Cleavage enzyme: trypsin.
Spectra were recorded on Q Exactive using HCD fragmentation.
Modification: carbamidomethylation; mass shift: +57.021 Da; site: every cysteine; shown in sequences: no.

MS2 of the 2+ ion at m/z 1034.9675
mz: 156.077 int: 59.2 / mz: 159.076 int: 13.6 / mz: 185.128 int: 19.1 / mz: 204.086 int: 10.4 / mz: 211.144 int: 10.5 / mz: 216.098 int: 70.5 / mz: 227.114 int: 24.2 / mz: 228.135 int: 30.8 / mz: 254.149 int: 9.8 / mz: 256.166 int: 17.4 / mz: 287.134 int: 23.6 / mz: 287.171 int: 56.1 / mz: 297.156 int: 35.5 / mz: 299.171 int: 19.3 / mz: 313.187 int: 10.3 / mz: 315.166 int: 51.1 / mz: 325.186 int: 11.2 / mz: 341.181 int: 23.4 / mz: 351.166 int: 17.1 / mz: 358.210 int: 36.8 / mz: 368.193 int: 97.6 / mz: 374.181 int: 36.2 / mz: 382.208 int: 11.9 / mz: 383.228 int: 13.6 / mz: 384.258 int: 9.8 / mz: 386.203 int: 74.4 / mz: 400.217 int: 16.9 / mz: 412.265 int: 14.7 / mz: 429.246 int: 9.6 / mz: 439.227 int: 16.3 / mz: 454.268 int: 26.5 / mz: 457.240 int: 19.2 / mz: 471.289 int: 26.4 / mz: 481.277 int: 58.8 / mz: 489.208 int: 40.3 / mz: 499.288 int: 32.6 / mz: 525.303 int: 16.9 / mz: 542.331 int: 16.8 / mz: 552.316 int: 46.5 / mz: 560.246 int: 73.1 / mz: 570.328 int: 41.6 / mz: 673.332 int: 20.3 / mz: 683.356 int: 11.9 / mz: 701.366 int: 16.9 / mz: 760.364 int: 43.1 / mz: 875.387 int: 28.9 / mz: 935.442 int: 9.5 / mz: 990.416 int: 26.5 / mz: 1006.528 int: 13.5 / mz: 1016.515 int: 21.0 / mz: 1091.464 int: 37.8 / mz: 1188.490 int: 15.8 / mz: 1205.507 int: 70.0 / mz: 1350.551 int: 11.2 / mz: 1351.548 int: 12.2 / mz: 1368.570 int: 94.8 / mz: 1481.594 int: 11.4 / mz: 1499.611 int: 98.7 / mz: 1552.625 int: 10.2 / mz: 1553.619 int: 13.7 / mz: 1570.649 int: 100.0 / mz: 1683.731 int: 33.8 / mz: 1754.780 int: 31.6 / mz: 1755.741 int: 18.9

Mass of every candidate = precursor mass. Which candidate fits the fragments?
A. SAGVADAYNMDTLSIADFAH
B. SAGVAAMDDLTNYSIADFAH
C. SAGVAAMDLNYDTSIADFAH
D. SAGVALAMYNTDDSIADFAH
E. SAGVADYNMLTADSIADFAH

D fits best. Matching the b and y ions to the spectrum gives 13 for A, 14 for B, 14 for C, 23 for D and 14 for E.

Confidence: high
Ions assigned:
y1	156.077
y2	227.114
y3	374.181
y4	489.208
y5	560.246
y6	673.332
y7	760.364
y8	875.387
y9	990.416
y10	1091.464
y11	1205.507
y12	1368.570
y13	1499.611
y14	1570.649
y15	1683.731
y16	1754.780
b2	159.076
b3	216.098
b4	315.166
b5	386.203
b6	499.288
b7	570.328
b8	701.366
y11-NH3	1188.490
y12-H2O	1350.551
y12-NH3	1351.548
y13-H2O	1481.594
y14-H2O	1552.625
y14-NH3	1553.619
b4-H2O	297.156
b5-H2O	368.193
b6-H2O	481.277
b7-H2O	552.316
b8-H2O	683.356
a4	287.171
a5	358.210
a7	542.331
internal AL	185.128
internal AGV	228.135
internal ALA	256.166
internal AGVA	299.171